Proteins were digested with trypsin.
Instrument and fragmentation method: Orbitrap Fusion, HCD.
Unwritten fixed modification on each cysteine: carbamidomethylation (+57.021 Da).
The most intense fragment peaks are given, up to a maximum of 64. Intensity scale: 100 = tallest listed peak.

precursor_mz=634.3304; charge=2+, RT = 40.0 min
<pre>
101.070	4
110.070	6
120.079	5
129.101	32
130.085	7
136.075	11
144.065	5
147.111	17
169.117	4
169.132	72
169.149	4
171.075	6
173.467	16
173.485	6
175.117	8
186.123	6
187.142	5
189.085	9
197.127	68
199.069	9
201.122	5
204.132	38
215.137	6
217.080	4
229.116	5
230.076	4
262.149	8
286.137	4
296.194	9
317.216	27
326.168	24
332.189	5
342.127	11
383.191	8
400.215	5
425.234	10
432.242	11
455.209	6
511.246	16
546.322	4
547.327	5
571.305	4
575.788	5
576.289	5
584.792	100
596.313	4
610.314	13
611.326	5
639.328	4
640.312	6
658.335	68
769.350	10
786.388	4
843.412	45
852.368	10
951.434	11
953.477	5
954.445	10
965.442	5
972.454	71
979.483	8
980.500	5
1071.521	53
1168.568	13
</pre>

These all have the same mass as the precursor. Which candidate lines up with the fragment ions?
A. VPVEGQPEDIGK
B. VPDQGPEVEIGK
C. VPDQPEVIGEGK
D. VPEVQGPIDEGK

A, that is, VPVEGQPEDIGK.

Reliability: 99%
Identified fragments:
584.792,y11^2
169.132,a2
972.454,y9
658.335,y6
197.127,b2
1071.521,y10
843.412,y8
204.132,y2
129.101,y1-18
317.216,y3
326.168,PVE internal
147.111,y1
511.246,PVEGQ internal
1168.568,y11
610.314,b6
432.242,y4
342.127,PED internal
951.434,b9
425.234,b4
954.445,y9-18
296.194,b3
383.191,PVEG internal
130.085,y1-17
186.123,y2-18
455.209,PEDI internal
229.116,VE internal
576.289,y11-18^2+i
575.788,y11-18^2
201.122,VE-28 internal
101.070,Q immonium
286.137,VEG internal
786.388,y7